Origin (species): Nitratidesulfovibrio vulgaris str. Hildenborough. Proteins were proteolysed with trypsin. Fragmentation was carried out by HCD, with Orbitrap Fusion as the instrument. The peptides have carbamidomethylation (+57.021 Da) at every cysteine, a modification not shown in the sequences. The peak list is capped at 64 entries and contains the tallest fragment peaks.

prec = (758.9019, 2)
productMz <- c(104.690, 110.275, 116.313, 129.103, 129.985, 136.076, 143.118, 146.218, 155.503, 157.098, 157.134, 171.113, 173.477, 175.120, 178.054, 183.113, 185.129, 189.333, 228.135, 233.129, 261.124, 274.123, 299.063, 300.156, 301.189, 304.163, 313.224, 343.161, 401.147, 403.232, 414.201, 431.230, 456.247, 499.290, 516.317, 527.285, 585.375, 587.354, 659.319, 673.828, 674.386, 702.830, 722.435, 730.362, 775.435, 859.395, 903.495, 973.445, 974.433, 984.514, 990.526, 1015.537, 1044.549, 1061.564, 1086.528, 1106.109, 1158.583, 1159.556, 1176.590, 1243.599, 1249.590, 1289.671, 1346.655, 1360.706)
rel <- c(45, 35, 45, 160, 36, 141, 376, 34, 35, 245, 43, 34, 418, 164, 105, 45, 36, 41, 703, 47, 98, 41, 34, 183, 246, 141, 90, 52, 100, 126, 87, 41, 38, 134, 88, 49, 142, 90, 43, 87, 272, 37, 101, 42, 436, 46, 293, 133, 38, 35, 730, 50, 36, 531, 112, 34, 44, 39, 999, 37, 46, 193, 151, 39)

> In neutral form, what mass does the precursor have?
The calculation (m/z − 1.00728) × 2 returns 1515.789 Da.

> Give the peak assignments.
[(175.120, "y1"), (304.163, "y2"), (403.232, "y3"), (516.317, "y4"), (587.354, "y5"), (674.386, "y6"), (775.435, "y7"), (903.495, "y8"), (990.526, "y9"), (1061.564, "y10"), (1176.590, "y11"), (1289.671, "y12"), (1360.706, "y13"), (157.098, "b2"), (228.135, "b3"), (456.247, "b5"), (527.285, "b6"), (499.290, "y4-NH3"), (1158.583, "y11-H2O"), (1159.556, "y11-NH3"), (129.103, "a2"), (143.118, "int(VA-CO)"), (157.134, "int(AL-CO)"), (171.113, "int(VA)"), (185.129, "int(AL)"), (300.156, "int(ALD)")]

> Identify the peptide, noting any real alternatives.
GVALDASQTSALVER (99%)

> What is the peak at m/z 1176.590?
The m/z 1176.590 peak is y11, meaning the last 11 residues (DASQTSALVER), charge 1+.